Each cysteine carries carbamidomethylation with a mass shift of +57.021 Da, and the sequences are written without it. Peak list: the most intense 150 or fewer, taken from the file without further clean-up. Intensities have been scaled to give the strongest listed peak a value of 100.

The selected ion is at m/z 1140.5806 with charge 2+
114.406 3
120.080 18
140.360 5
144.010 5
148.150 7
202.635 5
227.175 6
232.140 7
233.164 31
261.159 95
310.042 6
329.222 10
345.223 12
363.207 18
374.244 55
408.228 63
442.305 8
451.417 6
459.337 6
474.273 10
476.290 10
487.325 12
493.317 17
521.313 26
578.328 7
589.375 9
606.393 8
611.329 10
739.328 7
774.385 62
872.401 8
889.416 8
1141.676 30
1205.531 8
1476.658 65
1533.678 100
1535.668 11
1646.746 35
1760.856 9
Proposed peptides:
1) FLFLLLGPSSANMDYHEIGR, 0.99
Mods: none; Theoretical neutral mass: 2279.1409 Da; Error: +2.5 ppm; Measured neutral mass: 2279.147 Da; Residues the ladder does not order: F1-L2, P8-S10, A11-M13, G19-R20
Peak labels: 120.080 is F immonium | 227.175 is int LL | 232.140 is y2 | 233.164 is a2 | 261.159 is b2 | 345.223 is y3 | 374.244 is int LFL | 408.228 is b3 | 474.273 is y4 | 487.325 is int LFLL | 493.317 is a4 | 521.313 is b4 | 611.329 is y5 | 774.385 is y6 | 872.401 is y7-17 | 889.416 is y7 | 1205.531 is y10 | 1476.658 is y13 | 1533.678 is y14 | 1646.746 is y15

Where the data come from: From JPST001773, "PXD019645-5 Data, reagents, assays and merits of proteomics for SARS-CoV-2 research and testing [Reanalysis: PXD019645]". The digestion used trypsin. Analysis was carried out on Orbitrap Fusion Lumos.